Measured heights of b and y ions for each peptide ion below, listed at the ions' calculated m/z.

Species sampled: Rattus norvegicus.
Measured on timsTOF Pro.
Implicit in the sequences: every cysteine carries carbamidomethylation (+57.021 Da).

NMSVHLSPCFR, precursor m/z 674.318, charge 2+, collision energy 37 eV
-----
666.303 | 1000 y5
779.387 | 545 y6
333.123 | 495 b3
769.366 | 464 b7
682.334 | 427 b6
916.446 | 364 y7
246.091 | 350 b2
569.250 | 327 b5
579.271 | 268 y4
1102.546 | 232 y9
322.187 | 182 y2
1015.514 | 132 y8
-----

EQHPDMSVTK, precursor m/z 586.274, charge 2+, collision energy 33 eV
-----
777.381 | 1000 y7
395.167 | 459 b3
565.301 | 391 y5
914.440 | 177 y8
680.328 | 150 y6
607.247 | 111 b5
434.261 | 106 y4
248.160 | 105 y2
825.320 | 99 b7
258.108 | 98 b2
738.288 | 80 b6
347.229 | 78 y3
924.388 | 64 b8
1025.436 | 28 b9
492.220 | 27 b4
-----

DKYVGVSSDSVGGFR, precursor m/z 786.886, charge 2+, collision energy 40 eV
-----
911.422 | 1000 y9
662.351 | 917 b6
506.261 | 648 b4
1067.512 | 642 y11
244.129 | 614 b2
407.193 | 510 b3
749.383 | 435 b7
622.331 | 421 y6
1010.490 | 407 y10
824.390 | 393 y8
563.282 | 365 b5
951.442 | 359 b9
1329.643 | 345 y13
535.299 | 234 y5
737.358 | 193 y7
1166.580 | 62 y12
-----

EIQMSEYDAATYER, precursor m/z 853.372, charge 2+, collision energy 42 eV
-----
243.134 | 1000 b2
502.233 | 878 b4
1204.512 | 797 y10
825.374 | 764 y7
371.193 | 675 b3
1463.611 | 659 y12
568.273 | 610 y4
881.371 | 561 b7
639.310 | 528 y5
589.265 | 471 b5
304.162 | 439 y2
710.347 | 423 y6
718.308 | 415 b6
1335.552 | 382 y11
467.225 | 366 y3
988.437 | 366 y8
1138.472 | 366 b10
1117.480 | 268 y9
-----

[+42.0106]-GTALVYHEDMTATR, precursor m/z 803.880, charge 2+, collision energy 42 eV
-----
272.124 | 1000 b3
484.277 | 1000 b5
784.399 | 753 b7
1222.552 | 708 y10
694.319 | 686 y6
385.208 | 618 b4
1123.484 | 607 y9
579.292 | 596 y5
960.420 | 528 y8
1159.509 | 461 b10
823.361 | 112 y7
-----

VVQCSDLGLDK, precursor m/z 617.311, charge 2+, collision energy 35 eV
-----
747.388 | 1000 y7
907.419 | 709 y8
1035.478 | 657 y9
432.245 | 552 y4
660.356 | 371 y6
487.233 | 335 b4
574.265 | 331 b5
1134.546 | 278 y10
262.140 | 250 y2
859.398 | 250 b8
375.224 | 242 y3
802.376 | 230 b7
327.203 | 226 b3
689.292 | 222 b6
972.482 | 214 b9
545.329 | 157 y5
-----